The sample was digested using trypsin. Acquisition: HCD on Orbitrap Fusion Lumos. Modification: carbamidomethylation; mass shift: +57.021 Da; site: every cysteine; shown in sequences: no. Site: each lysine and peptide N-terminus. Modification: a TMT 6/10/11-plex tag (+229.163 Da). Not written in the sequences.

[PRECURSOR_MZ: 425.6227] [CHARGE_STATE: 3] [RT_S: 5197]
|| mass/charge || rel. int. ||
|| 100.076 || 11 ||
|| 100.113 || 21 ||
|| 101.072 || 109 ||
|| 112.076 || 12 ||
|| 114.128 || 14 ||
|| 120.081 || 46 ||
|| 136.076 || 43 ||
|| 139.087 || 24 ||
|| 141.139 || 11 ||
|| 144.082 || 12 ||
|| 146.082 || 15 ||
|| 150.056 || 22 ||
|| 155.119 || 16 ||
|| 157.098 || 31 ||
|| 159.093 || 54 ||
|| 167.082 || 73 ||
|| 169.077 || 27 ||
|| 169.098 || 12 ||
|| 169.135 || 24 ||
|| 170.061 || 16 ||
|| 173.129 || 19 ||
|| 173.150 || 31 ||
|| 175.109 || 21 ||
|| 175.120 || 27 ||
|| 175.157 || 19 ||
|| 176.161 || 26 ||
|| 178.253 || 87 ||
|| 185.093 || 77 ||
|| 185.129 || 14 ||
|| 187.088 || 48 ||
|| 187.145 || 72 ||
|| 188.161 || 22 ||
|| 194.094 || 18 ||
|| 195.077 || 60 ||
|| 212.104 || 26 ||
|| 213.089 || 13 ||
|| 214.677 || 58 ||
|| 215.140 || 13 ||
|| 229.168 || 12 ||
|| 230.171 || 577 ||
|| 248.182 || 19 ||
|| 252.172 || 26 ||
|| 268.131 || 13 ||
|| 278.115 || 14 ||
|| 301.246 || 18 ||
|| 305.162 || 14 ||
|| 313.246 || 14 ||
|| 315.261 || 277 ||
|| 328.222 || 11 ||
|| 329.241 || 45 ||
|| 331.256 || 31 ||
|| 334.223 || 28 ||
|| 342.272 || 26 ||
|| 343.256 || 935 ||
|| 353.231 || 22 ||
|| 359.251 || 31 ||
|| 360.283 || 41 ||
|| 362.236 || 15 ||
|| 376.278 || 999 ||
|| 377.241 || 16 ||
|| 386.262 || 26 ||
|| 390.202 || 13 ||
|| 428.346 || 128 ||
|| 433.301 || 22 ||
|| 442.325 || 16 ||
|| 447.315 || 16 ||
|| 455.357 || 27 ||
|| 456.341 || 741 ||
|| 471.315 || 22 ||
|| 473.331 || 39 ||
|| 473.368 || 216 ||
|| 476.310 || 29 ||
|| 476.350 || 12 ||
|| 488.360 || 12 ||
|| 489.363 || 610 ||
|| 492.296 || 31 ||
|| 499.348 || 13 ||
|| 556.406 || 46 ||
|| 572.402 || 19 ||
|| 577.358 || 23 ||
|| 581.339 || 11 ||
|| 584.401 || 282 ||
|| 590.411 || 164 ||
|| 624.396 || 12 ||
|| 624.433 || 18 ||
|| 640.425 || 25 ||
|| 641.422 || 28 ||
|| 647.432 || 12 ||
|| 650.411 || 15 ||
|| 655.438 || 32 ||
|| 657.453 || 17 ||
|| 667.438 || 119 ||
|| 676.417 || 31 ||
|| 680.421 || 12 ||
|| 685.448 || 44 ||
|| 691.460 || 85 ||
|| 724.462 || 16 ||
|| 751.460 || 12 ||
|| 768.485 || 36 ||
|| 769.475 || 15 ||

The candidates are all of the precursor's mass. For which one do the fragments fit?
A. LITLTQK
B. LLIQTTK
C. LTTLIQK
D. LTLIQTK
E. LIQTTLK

Result: E, LIQTTLK.

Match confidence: very high
Identified fragments: imm Q 101.072, int. TL-CO 187.145, int. TL 215.140, intact tag 230.171, a(1) 315.261, b(1) 343.256, y(1)-NH3 359.251, y(1) 376.278, a(2) 428.346, b(2) 456.341, y(2) 489.363, a(3) 556.406, y(3)-H2O 572.402, b(3) 584.401, y(3) 590.411, a(4) 657.453, b(4)-H2O 667.438, b(4) 685.448, y(4) 691.460, b(5)-H2O 768.485, b(5)-NH3 769.475